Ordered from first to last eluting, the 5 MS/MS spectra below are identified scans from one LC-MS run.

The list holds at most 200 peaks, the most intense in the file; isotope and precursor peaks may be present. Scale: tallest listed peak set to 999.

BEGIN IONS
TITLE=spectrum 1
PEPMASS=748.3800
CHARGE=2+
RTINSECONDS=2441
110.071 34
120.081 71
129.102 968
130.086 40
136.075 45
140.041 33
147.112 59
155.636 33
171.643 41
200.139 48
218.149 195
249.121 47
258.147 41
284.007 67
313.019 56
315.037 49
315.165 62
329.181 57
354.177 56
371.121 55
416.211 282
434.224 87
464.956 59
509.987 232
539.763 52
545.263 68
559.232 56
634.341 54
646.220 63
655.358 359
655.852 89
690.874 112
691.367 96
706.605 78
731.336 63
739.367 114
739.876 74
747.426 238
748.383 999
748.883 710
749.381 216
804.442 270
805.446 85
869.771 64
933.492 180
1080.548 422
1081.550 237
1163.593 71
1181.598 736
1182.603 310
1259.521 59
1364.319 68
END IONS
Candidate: [+43.0058]-NRTFEGLSLSEAK picked at isotope +1
Est. probability: 0.90
Calculated mass: 1493.7474 Da; Bond coverage: 8 of 12; Organism: Homo sapiens
Annotated peaks: 147.112: y1 | 218.149: y2 | 434.224: y4 | 634.341: y6 | 804.442: y8 | 933.492: y9 | 1080.548: y10 | 1181.598: y11 | 129.102: y1-H2O | 130.086: y1-NH3 | 200.139: y2-H2O | 329.181: y3-H2O | 416.211: y4-H2O | 1163.593: y11-H2O | 739.367: precursor-NH3++ | 249.121: internal-TF | 120.081: F immonium | 739.876: precursor-NH3++ M+1 | 805.446: y8 M+1 | 1081.550: y10 M+1 | 1182.603: y11 M+1

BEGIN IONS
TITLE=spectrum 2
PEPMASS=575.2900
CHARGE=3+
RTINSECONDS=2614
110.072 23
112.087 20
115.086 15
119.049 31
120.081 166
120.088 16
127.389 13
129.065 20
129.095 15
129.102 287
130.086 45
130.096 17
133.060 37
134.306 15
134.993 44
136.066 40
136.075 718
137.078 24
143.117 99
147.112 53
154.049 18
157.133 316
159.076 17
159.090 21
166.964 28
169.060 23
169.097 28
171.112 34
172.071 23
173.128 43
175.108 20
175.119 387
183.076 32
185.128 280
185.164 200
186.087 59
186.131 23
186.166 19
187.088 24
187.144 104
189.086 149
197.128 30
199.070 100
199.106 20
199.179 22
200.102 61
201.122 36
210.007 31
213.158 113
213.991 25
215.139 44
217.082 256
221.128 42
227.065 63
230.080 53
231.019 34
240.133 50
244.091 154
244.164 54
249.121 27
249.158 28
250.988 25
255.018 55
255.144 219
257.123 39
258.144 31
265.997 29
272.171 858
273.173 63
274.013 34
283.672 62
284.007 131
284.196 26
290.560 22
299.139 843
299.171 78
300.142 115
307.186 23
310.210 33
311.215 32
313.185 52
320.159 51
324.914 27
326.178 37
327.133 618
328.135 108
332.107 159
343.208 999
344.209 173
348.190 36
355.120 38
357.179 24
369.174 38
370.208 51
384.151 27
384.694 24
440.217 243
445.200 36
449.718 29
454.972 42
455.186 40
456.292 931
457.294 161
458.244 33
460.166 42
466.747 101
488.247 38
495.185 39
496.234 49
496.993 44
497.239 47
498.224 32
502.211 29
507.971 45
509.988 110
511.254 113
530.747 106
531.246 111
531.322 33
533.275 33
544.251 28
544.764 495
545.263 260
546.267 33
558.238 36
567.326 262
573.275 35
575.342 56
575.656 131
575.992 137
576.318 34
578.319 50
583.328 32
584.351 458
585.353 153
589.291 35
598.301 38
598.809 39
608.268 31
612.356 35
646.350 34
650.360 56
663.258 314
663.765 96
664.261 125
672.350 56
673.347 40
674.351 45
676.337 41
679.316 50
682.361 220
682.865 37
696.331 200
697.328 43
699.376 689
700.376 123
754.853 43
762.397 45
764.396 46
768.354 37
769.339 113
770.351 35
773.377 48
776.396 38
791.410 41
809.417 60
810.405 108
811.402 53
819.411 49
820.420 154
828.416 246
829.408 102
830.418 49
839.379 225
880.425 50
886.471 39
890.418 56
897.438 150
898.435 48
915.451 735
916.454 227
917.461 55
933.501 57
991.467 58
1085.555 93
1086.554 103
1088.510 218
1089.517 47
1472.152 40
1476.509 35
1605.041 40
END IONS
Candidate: YYIAQGLSEDQLAPR
Est. probability: 0.99
Calculated mass: 1722.8577 Da; Bond coverage: 13 of 14; Organism: Homo sapiens
Annotated peaks: 175.119: y1 | 272.171: y2 | 343.208: y3 | 456.292: y4 | 584.351: y5 | 699.376: y6 | 828.416: y7 | 915.451: y8 | 1085.555: y10 | 327.133: b2 | 440.217: b3 | 511.254: b4 | 696.331: b6 | 809.417: b7 | 255.144: y2-NH3 | 326.178: y3-NH3 | 567.326: y5-NH3 | 810.405: y7-H2O | 897.438: y8-H2O | 449.718: y8-NH3++ | 598.301: y11-H2O++ | 791.410: b7-H2O | 299.139: a2 | 143.117: internal-GL-CO | 157.133: internal-IA-CO | 169.097: internal-AP | 171.112: internal-GL | 173.128: internal-LS-CO | 185.128: internal-IA | 186.087: internal-QG | 189.086: internal-SE-CO | 199.070: internal-SE-H2O | 200.102: internal-AQ | 201.122: internal-LS | 217.082: internal-SE | 240.133: internal-GLS-H2O | 244.091: internal-DQ | 257.123: internal-AQG | 258.144: internal-GLS | 299.171: internal-QGL | 313.185: internal-IAQ | 332.107: internal-SED | 348.190: internal-YIA | 357.179: internal-DQL | 370.208: internal-IAQG | 460.166: internal-SEDQ | 112.087: R-NH3 immonium | 136.075: Y immonium | 137.078: Y immonium M+1 | 186.131: internal-IA M+1 | 273.173: y2 M+1 | 300.142: a2 M+1 | 328.135: b2 M+1 | 344.209: y3 M+1 | 457.294: y4 M+1 | 585.353: y5 M+1 | 697.328: b6 M+1 | 700.376: y6 M+1 | 811.402: y7-H2O M+1 | 898.435: y8-H2O M+1 | 916.454: y8 M+1 | 917.461: y8 M+2 | 1086.554: y10 M+1

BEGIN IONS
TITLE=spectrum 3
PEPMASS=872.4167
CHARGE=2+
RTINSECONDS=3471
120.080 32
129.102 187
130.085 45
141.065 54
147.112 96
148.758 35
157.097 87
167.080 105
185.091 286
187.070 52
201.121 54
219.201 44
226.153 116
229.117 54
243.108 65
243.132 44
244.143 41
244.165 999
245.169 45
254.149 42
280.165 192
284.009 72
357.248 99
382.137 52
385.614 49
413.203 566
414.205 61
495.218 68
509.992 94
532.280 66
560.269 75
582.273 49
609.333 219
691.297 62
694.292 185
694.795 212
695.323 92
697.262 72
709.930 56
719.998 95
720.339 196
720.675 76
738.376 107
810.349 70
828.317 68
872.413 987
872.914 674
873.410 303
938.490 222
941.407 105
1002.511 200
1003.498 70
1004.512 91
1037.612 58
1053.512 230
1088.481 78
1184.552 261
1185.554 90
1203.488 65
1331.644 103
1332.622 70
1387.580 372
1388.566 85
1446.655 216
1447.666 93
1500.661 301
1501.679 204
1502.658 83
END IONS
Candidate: PSLDFMDSLEHDIPK
Est. probability: 0.99
Calculated mass: 1742.8185 Da; Bond coverage: 11 of 14; Organism: Homo sapiens
Annotated peaks: 147.112: y1 | 244.165: y2 | 357.248: y3 | 609.333: y5 | 738.376: y6 | 938.490: y8 | 1053.512: y9 | 1184.552: y10 | 1446.655: y12 | 185.091: b2 | 413.203: b4 | 560.269: b5 | 1387.580: b12 | 694.292: b12++ | 1500.661: b13 | 129.102: y1-H2O | 130.085: y1-NH3 | 226.153: y2-H2O | 167.080: b2-H2O | 280.165: b3-H2O | 157.097: a2 | 872.413: precursor++ | 201.121: internal-SL | 229.117: internal-LD | 243.132: internal-LE | 382.137: internal-EHD | 495.218: internal-LEHD | 120.080: F immonium | 245.169: y2 M+1 | 414.205: b4 M+1 | 694.795: b12++ M+1 | 872.914: precursor++ M+1 | 873.410: precursor++ M+2 | 1185.554: y10 M+1 | 1447.666: y12 M+1

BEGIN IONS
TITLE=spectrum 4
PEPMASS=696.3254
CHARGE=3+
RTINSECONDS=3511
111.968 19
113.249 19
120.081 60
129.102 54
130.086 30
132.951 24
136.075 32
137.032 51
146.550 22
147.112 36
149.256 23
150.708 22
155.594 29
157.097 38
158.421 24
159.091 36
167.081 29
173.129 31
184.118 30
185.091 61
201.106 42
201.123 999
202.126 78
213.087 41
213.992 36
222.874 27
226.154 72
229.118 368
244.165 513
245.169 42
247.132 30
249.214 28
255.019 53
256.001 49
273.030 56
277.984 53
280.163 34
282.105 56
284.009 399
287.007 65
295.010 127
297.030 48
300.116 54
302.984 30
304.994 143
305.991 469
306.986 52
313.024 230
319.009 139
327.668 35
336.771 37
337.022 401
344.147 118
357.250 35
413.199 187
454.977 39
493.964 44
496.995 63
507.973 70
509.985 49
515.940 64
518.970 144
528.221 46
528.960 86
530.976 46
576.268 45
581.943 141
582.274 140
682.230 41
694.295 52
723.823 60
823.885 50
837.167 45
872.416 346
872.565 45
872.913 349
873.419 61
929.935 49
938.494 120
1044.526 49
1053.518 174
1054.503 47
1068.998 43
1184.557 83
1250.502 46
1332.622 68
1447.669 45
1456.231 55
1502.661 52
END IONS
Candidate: DLDPSLDFMDSLEHDIPK
Est. probability: 0.99
Calculated mass: 2085.9565 Da; Bond coverage: 10 of 17; Organism: Homo sapiens
Annotated peaks: 147.112: y1 | 244.165: y2 | 357.250: y3 | 938.494: y8 | 1053.518: y9 | 1184.557: y10 | 723.823: y12++ | 823.885: y14++ | 872.416: y15++ | 581.943: y15+++ | 929.935: y16++ | 229.118: b2 | 344.147: b3 | 129.102: y1-H2O | 130.086: y1-NH3 | 226.154: y2-H2O | 201.123: a2 | 300.116: internal-DPS | 413.199: internal-LDPS | 120.081: F immonium | 202.126: a2 M+1 | 245.169: y2 M+1 | 582.274: y15+++ M+1 | 872.913: y15++ M+1 | 873.419: y15++ M+2

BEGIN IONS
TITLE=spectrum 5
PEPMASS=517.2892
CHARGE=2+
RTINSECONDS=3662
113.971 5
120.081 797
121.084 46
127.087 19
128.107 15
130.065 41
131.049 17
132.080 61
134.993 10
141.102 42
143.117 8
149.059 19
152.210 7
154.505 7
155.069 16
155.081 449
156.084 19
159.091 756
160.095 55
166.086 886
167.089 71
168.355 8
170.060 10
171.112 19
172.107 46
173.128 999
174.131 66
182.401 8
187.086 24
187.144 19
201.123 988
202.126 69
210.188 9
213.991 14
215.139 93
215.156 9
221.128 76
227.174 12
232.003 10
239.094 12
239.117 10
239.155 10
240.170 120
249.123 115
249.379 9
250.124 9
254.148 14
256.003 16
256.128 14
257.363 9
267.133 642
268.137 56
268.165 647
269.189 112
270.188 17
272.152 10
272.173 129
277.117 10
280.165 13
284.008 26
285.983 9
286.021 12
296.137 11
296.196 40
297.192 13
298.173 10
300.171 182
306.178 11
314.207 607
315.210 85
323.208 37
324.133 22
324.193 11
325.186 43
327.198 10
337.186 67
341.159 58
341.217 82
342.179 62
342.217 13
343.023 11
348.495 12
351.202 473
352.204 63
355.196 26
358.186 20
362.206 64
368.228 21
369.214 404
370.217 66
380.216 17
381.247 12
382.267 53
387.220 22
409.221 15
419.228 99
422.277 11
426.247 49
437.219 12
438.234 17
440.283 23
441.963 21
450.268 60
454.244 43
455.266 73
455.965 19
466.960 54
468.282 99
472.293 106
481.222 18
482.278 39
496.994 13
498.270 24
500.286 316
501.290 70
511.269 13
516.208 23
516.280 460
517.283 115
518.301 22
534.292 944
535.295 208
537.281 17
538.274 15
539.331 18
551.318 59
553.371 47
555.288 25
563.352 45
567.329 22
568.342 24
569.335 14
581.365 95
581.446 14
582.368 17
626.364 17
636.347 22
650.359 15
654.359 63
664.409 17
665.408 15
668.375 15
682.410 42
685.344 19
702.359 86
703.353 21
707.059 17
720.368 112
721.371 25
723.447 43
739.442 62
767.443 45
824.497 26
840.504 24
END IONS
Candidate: SLLWPGLTF
Est. probability: 0.99
Calculated mass: 1032.5644 Da; Bond coverage: 6 of 8; Organism: Homo sapiens
Annotated peaks: 166.086: y1 | 267.133: y2 | 380.216: y3 | 534.292: y5 | 720.368: y6 | 201.123: b2 | 314.207: b3 | 500.286: b4 | 654.359: b6 | 767.443: b7 | 249.123: y2-H2O | 362.206: y3-H2O | 419.228: y4-H2O | 702.359: y6-H2O | 296.196: b3-H2O | 482.278: b4-H2O | 636.347: b6-H2O | 173.128: a2 | 472.293: a4 | 626.364: a6 | 127.087: internal-PG-CO | 143.117: internal-GL-CO | 155.081: internal-PG | 171.112: internal-GL | 187.144: internal-LT-CO | 215.139: internal-LT | 227.174: internal-LL | 268.165: internal-PGL | 272.173: internal-LW-CO | 300.171: internal-LW | 341.159: internal-WPG | 369.214: internal-PGLT | 454.244: internal-LWPG | 120.081: F immonium | 159.091: W immonium | 121.084: F immonium M+1 | 156.084: internal-PG M+1 | 160.095: W immonium M+1 | 167.089: y1 M+1 | 174.131: a2 M+1 | 202.126: b2 M+1 | 268.137: y2 M+1 | 315.210: b3 M+1 | 370.217: internal-PGLT M+1 | 501.290: b4 M+1 | 535.295: y5 M+1 | 721.371: y6 M+1

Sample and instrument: Taxonomy: Homo sapiens. Fragmentation used: HCD.